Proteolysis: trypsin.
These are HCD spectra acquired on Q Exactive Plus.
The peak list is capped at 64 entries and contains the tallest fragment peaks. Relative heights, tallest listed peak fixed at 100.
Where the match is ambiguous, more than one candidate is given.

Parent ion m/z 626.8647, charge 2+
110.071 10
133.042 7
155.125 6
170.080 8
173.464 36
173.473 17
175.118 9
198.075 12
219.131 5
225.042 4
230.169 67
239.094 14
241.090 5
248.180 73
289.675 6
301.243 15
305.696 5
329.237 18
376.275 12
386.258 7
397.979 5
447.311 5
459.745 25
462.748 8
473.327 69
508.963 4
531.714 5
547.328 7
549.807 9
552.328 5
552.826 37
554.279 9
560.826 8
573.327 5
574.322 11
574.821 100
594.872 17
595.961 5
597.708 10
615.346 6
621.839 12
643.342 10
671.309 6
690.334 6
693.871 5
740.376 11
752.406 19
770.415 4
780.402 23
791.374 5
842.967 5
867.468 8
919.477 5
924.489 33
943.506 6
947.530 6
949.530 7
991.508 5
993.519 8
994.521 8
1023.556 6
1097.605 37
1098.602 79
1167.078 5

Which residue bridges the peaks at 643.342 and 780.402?
The residue matching the gap of 137.060 is histidine (H), residue mass 137.059.

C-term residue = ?
Lysine, K.

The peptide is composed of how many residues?
7 residues long.

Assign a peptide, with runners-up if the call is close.
1) [+229.1629]-VGPC[+57.0215]HPK[+229.1629] - 0.99

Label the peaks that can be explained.
imm. H 110.071 | imm. C(cam) 133.042 | cleaved tag 230.169 | a1 301.243 | b1 329.237 | y1 376.275 | b2 386.258 | y6^2 462.748 | y2 473.327 | a4 615.346 | b4 643.342 | y4-18 752.406 | y4 770.415 | b5 780.402 | y5 867.468 | y6 924.489

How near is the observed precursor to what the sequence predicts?
theoretical_mz=626.8655; error=-1.2 ppm.

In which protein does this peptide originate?
RRM domain-containing protein (CTHT_0055330, G0SBZ4, Chaetomium thermophilum), residues 102 to 108.